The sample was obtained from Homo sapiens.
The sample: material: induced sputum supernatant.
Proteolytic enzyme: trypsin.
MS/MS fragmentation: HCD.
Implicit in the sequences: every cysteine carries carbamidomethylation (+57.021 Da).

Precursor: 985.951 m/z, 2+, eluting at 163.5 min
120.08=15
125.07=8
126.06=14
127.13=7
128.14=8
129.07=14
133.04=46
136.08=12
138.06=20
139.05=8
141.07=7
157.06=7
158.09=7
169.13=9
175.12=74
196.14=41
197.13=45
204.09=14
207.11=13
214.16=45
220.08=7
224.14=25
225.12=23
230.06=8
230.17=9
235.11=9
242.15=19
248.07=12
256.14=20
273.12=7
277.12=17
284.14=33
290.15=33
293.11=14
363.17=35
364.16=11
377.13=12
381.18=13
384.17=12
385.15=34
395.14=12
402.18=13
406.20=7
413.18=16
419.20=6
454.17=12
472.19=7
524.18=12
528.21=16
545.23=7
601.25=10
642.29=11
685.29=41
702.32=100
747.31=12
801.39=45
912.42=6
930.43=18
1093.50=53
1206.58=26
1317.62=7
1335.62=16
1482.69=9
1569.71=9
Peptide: QLCSFEIYEVPWEDR
Conf.: 0.80
Other contenders: QLCSFQ[Deamidated]IYEVPWEDR, 0.10
The fragments do not clearly separate these candidates.
Identified fragments, taking the likeliest candidate:
y1	175.12
y2	290.15
y5	702.32
y6	801.39
y7	930.43
y8	1093.50
y9	1206.58
y10	1335.62
y11	1482.69
y12	1569.71
b2	242.15
b3	402.18
y1-NH3	158.09
y2-NH3	273.12
y5-NH3	685.29
y7-H2O	912.42
y10-H2O	1317.62
b2-H2O	224.14
b2-NH3	225.12
b3-H2O	384.17
b3-NH3	385.15
b4-NH3	472.19
b6-H2O	747.31
a2	214.16
internal VP-CO	169.13
internal VP	197.13
internal PW-CO	256.14
internal PW	284.14
internal YE	293.11
internal CSF-H2O	377.13
internal CSF	395.14
internal EIY	406.20
internal PWE	413.18
internal CSFE	524.18
internal PWED	528.21
immonium F	120.08
immonium Y	136.08